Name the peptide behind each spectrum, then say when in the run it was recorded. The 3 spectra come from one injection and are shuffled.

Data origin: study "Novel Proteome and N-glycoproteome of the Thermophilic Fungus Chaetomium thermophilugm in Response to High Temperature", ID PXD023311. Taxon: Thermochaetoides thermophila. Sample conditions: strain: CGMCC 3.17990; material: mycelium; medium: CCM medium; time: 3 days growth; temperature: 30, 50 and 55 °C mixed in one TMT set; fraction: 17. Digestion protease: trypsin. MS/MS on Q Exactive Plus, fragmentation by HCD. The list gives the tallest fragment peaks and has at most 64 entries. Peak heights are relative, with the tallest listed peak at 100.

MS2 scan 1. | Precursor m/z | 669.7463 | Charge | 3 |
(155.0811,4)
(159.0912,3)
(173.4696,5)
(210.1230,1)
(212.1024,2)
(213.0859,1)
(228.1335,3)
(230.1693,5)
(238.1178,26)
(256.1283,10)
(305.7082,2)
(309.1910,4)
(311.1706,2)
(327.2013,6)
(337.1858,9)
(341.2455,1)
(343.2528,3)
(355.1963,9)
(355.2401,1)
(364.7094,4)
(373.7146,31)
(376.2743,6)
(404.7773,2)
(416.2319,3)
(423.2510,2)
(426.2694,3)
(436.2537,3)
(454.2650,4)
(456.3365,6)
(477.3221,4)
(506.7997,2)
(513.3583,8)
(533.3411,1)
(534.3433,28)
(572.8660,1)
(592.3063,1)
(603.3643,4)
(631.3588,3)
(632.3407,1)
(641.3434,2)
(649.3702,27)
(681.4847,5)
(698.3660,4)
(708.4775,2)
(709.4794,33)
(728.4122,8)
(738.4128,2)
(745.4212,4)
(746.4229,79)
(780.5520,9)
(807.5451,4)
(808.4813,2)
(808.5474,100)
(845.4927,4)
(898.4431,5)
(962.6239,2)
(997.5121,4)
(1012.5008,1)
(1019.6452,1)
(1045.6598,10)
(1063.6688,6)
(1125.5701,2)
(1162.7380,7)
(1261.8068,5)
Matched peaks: 155.0811 -> internal GP, 213.0859 -> internal PN[Deamidated], 230.1693 -> whole tag, 238.1178 -> internal PGT-H2O, 256.1283 -> internal PGT, 343.2528 -> b1, 355.1963 -> internal VPGT, 364.7094 -> y5-H2O++, 373.7146 -> y5++, 376.2743 -> y1, 423.2510 -> y6++, 454.2650 -> internal PGTVV, 456.3365 -> b2, 477.3221 -> y2, 513.3583 -> b3, 534.3433 -> y3, 631.3588 -> y4-H2O, 632.3407 -> y4-NH3, 649.3702 -> y4, 681.4847 -> a5, 709.4794 -> b5, 728.4122 -> y5-H2O, 746.4229 -> y5, 780.5520 -> a6, 808.5474 -> b6, 845.4927 -> y6, 962.6239 -> b8, 1045.6598 -> b9-H2O, 1063.6688 -> b9, 1162.7380 -> b10, 1261.8068 -> b11
Ranking:
1) [TMT6plex]-LLGPVVPGTVVPN[Deamidated]GTK[TMT6plex]: 99%
Recorded at 28.6 min

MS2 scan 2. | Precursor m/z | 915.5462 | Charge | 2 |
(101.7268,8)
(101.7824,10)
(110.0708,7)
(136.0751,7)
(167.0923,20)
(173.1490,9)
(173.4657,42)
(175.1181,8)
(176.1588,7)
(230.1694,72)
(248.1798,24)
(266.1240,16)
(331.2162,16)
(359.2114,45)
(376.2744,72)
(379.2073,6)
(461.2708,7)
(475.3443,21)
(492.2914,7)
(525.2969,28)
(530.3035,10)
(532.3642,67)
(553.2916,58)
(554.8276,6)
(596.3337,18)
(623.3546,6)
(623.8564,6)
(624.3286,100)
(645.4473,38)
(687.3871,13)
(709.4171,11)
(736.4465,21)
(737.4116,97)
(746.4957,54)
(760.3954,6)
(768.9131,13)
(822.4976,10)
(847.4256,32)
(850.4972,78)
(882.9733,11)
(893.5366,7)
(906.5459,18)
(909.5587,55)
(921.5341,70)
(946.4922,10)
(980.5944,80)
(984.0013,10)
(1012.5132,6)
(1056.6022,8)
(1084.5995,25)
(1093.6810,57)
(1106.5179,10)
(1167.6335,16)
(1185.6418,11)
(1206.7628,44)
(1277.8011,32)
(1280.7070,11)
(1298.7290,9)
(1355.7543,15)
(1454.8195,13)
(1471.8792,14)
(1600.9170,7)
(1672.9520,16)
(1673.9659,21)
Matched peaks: 110.0708 -> Imm-H, 136.0751 -> Imm-Y, 230.1694 -> whole tag, 266.1240 -> internal H[Carbamidomethyl]A, 331.2162 -> a1, 359.2114 -> b1, 376.2744 -> y1, 379.2073 -> internal H[Carbamidomethyl]AL, 461.2708 -> b6++, 475.3443 -> y2, 492.2914 -> internal H[Carbamidomethyl]ALL, 525.2969 -> a2, 532.3642 -> y3, 553.2916 -> b2, 596.3337 -> a3, 624.3286 -> b3, 645.4473 -> y4, 709.4171 -> a4, 736.4465 -> y11++, 737.4116 -> b4, 746.4957 -> y5, 822.4976 -> a5, 850.4972 -> b5, 893.5366 -> a6, 906.5459 -> parent-H2O++, 909.5587 -> y6, 921.5341 -> b6, 980.5944 -> y7, 1056.6022 -> a7, 1084.5995 -> b7, 1093.6810 -> y8, 1167.6335 -> b8-H2O, 1185.6418 -> b8, 1206.7628 -> y9, 1277.8011 -> y10, 1280.7070 -> b9-H2O, 1298.7290 -> b9, 1355.7543 -> b10, 1454.8195 -> b11, 1471.8792 -> y11
Ranking:
1) [TMT6plex]-EH[Carbamidomethyl]ALLAYTLGVK[TMT6plex]: 90%
Recorded at 25.5 min

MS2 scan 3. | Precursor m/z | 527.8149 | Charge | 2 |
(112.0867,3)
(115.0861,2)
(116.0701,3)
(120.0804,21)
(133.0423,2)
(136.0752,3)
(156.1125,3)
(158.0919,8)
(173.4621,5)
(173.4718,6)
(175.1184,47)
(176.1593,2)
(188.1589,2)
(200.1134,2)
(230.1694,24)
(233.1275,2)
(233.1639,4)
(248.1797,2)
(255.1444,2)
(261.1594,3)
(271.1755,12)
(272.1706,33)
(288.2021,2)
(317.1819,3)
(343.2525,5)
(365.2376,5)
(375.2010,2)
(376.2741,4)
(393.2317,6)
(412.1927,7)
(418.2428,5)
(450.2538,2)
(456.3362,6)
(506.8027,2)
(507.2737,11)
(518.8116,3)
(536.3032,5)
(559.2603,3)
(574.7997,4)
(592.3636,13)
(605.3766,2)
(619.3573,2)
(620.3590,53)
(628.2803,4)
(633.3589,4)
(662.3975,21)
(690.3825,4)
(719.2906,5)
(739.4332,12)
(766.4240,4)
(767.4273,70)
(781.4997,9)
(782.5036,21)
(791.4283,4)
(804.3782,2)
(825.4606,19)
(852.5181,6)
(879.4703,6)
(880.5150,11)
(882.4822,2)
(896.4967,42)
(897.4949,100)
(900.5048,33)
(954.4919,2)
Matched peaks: 112.0867 -> Imm-R-NH3, 120.0804 -> Imm-F, 136.0752 -> Imm-Y, 158.0919 -> y1-NH3, 175.1184 -> y1, 230.1694 -> whole tag, 271.1755 -> y2-NH3, 288.2021 -> y2, 365.2376 -> a1, 375.2010 -> internal GGLF, 393.2317 -> b1, 418.2428 -> y3-NH3, 450.2538 -> b2, 507.2737 -> b3, 518.8116 -> parent-H2O++, 592.3636 -> a4, 605.3766 -> y5, 620.3590 -> b4, 662.3975 -> y6, 739.4332 -> a5, 767.4273 -> b5, 852.5181 -> a6, 880.5150 -> b6
Ranking:
1) [TMT6plex]-YGGLFIR: 98%
Recorded at 24.9 min